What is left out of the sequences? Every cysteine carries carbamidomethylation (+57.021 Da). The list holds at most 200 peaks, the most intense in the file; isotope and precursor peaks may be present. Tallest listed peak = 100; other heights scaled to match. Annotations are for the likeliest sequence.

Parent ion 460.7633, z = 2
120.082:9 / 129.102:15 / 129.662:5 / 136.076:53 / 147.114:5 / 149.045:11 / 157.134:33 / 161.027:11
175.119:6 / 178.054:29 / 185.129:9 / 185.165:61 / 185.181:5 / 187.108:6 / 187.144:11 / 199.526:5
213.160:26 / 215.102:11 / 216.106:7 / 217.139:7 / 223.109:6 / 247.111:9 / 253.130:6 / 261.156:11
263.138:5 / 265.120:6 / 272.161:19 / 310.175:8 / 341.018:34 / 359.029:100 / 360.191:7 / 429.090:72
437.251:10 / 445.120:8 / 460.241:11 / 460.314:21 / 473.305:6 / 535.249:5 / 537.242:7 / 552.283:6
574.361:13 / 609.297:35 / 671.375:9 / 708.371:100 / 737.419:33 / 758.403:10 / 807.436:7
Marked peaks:
708.37  y6
185.17  a2
136.08  Y immonium
609.30  y5
213.16  b2
437.25  y3
807.44  y7
175.12  y1
552.28  y4
535.25  y4-NH3
What it could be:
  LVVGDVYR (confident, 99%)
Chemical formula: C42H69N11O12; Calculated mass: 919.5127 Da; Precursor error: -0.7 ppm; Intensity explained: 35%; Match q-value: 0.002; Protein match: Phenylalanine--tRNA ligase, mitochondrial (FARS2, O95363); Protein positions: 172-179; Taxon: Homo sapiens; Specificity: one end was not made by the enzyme

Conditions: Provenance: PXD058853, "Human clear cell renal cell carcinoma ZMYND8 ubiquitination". The sample was prepared from Homo sapiens. Sample details: strain: HEK293T; material: cell lysate immunoprecipitate; genotype: overexpression of tagged ZMYND8, ubiquitin and SPOP. Protease: trypsin. Instrument: LTQ Orbitrap Elite. Fragment m/z values are singly charged equivalents where a charge could be assigned, and as recorded otherwise.